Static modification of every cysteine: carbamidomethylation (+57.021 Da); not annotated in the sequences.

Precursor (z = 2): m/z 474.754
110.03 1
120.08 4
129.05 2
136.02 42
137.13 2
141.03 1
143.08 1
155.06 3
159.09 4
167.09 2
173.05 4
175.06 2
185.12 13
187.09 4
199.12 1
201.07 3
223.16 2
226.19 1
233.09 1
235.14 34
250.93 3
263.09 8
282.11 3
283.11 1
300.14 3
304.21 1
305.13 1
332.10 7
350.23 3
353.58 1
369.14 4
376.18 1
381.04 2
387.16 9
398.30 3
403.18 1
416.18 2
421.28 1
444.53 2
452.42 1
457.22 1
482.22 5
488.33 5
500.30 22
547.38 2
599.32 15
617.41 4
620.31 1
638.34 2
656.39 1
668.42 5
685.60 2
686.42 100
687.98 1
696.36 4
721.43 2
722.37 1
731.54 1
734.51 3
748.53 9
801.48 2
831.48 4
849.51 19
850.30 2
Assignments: 686.42 y6, 136.02 imm(Y), 235.14 a2, 500.30 y4, 849.51 y7, 599.32 y5, 185.12 y1, 387.16 y3, 263.09 b2, 332.10 b3-H2O, 668.42 y6-H2O, 482.22 y4-H2O, 831.48 y7-H2O, 369.14 y3-H2O, 350.23 b3, 282.11 y2-H2O, 300.14 y2, 416.18 y7-H2O^2
Ranked matches:
#1 VYSVLSDR[Label:13C(6)15N(4)] (confidence 99%)
Mods: a heavy SILAC label on R8 | Elemental formula: C35[13C]6H67N7[15N]4O14 | Calculated monoisotopic mass: 947.4952 Da | Share of listed intensity explained: 75% | Species: Homo sapiens | Measured neutral mass: 947.493 Da | Stretches of unproven order: none

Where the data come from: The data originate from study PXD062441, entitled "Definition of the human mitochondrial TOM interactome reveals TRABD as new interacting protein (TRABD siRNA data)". The sample was taken from Homo sapiens. SILAC-labelled HEK293 Flp-In T-REx cells, siRNA knockdown for 72 h, equal lysate amounts mixed, urea lysis, reduction/alkylation, tryptic in-solution digestion; Vanquish Neo UHPLC coupled to Orbitrap Ascend Tribrid. The sample: strain: HEK293 Flp-In T-REx; material: whole cell lysate; medium: SILAC DMEM high glucose with 10% dialyzed FBS; time: 72 h after siRNA transfection; silac mix: TRABD siRNA versus non-targeting siRNA. The protease used was trypsin. The peptide ions were fragmented by HCD; the mass spectrometer was Orbitrap Ascend. MS2 resolution: low (0.5 m/z tolerance).